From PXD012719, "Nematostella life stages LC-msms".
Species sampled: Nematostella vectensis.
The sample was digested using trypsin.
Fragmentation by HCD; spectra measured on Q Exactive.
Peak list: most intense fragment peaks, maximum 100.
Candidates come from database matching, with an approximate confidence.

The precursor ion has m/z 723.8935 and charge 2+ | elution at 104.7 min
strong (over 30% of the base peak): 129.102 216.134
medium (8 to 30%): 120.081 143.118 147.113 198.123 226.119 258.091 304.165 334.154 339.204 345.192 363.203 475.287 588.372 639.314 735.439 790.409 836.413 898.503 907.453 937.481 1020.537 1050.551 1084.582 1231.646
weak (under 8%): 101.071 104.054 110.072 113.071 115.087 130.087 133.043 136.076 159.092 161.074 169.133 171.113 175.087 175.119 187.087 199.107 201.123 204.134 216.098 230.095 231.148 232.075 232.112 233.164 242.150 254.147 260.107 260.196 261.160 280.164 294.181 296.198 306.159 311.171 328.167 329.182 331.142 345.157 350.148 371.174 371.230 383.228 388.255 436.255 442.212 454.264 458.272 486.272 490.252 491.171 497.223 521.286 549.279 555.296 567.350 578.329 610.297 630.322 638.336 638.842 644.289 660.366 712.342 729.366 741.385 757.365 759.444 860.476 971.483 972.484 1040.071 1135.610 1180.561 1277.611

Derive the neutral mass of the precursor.
A neutral mass of 1445.772 Da follows from (m/z − 1.00728) × 2.

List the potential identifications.
SKFWYFISQLK - secure, 99%

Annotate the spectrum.
m/z 147.113: y1 +K
m/z 260.196: y2 +L
m/z 388.255: y3 +Q
m/z 475.287: y4 +S
m/z 588.372: y5 +I
m/z 735.439: y6 +F
m/z 898.503: y7 +Y
m/z 1084.582: y8 +W
m/z 1231.646: y9 +F
m/z 216.134: b2 +SK
m/z 363.203: b3 +F
m/z 549.279: b4 +W
m/z 712.342: b5 +Y
m/z 129.102: y1-H2O
m/z 130.087: y1-NH3
m/z 371.230: y3-NH3
m/z 198.123: b2-H2O
m/z 199.107: b2-NH3
m/z 345.192: b3-H2O
m/z 521.286: a4
m/z 311.171: internal-ISQ-H2O
m/z 329.182: internal-ISQ
m/z 644.289: internal-FWYF
m/z 101.071: Imm-Q
m/z 120.081: Imm-F
m/z 136.076: Imm-Y
m/z 159.092: Imm-W

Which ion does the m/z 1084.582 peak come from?
m/z 1084.582 is labelled y8, which refers to the last 8 residues (WYFISQLK), charge 1+.